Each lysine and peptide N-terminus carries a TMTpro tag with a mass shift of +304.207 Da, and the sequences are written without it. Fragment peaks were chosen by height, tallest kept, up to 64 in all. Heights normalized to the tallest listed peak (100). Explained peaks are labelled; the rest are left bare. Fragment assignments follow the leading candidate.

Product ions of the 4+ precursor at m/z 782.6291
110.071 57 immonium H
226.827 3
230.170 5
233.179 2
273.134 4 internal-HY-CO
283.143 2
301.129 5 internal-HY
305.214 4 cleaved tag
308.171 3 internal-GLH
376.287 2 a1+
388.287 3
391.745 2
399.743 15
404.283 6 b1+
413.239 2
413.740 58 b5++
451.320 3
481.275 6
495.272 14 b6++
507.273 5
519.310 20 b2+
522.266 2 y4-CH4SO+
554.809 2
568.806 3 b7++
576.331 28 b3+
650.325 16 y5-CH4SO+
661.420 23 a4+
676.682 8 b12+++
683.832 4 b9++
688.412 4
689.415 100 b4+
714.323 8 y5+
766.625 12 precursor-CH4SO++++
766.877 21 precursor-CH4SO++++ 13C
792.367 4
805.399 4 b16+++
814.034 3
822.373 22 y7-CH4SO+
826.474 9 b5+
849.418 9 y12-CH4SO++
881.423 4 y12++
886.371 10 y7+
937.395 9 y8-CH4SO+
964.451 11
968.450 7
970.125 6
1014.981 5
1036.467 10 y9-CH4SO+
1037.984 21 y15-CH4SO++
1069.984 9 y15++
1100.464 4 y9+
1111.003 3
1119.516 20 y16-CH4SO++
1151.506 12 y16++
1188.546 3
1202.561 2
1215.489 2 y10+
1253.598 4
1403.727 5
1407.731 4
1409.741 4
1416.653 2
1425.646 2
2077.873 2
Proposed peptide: VDGLHYFS[+27.9949]DNKDVDGDQTYM[+15.9949]R, probability 85%
Molecular formula: C123[13C]14H205N31[15N]4O46S | Theoretical neutral mass: 3126.4850 Da | Mass error: +0.7 ppm | Matched intensity: 82% | Precursor neutral mass: 3126.487 Da

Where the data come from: The digest was prepared with trypsin. Instrument of acquisition: Orbitrap Fusion Lumos.